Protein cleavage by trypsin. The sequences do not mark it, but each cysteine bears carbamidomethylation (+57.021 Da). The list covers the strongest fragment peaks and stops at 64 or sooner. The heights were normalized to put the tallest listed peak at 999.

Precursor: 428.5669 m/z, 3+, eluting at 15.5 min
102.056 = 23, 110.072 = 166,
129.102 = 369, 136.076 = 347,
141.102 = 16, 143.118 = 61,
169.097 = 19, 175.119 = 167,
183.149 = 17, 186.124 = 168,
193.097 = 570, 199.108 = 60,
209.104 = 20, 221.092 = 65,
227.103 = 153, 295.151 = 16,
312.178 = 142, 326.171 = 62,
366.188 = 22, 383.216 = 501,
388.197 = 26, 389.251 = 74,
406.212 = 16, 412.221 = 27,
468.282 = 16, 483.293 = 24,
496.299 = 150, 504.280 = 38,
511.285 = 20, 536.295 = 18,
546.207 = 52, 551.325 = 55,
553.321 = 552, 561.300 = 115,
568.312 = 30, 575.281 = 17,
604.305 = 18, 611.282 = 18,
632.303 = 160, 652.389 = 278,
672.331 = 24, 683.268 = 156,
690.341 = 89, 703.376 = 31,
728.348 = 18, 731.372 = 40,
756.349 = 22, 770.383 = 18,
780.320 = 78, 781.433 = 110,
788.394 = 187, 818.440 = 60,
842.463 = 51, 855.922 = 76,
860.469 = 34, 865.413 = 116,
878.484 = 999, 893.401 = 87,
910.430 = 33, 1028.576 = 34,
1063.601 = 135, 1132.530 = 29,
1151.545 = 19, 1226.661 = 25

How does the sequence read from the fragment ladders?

The precursor at m/z 428.5669, charge 3+, has a neutral mass of 1282.679 Da.

In the y series, reading runs from the C-terminus and begins at water plus a proton (19.018):
y1 175.119: +156.101 = R
y2 312.178: +137.059 = H
y3 383.216: +71.038 = A
y4 496.299: +113.083 = L/I
y5 553.321: +57.022 = G
y6 652.389: +99.068 = V
y7 781.433: +129.044 = E
y8 878.484: +97.051 = P
y10 1063.601: +185.117 = a gap, perhaps G + K
y11 1226.661: +163.060 = Y
Interval from the last y ion to the full peptide (MH+): 57.03 = G

b series, reading in from the N-terminus, initial value a proton (1.007):
b2 221.092: +220.085 = a gap, perhaps G + Y
b4 406.212: +185.120 = a gap, perhaps G + K
b6 632.303: +226.091 = a gap, perhaps E + P
b7 731.372: +99.069 = V
b8 788.394: +57.022 = G

That gives GY{185.120}PEVGLAHR; these steps do not settle the rest. Read L as L or I.

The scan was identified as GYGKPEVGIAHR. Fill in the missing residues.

GK accounts for the 185.120 gap (calc. 185.116).
Total: 1282.678 Da calculated, 1282.679 Da from the precursor.

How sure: 99%
Ions assigned: 102.056 = immonium E, 110.072 = immonium H, 136.076 = immonium Y, 175.119 = y1, 186.124 = int. GK, 193.097 = a2, 199.108 = int. PE-CO, 209.104 = int. AH, 221.092 = b2, 227.103 = int. PE, 295.151 = y2-NH3, 312.178 = y2, 326.171 = int. PEV, 366.188 = b7 2+, 383.216 = y3, 388.197 = b4-H2O, 406.212 = b4, 412.221 = int. GKPE, 496.299 = y4, 536.295 = y5-NH3, 553.321 = y5, 604.305 = a6, 632.303 = b6, 652.389 = y6, 703.376 = a7, 731.372 = b7, 770.383 = b8-H2O, 781.433 = y7, 788.394 = b8, 860.469 = y8-H2O, 878.484 = y8, 1063.601 = y10, 1226.661 = y11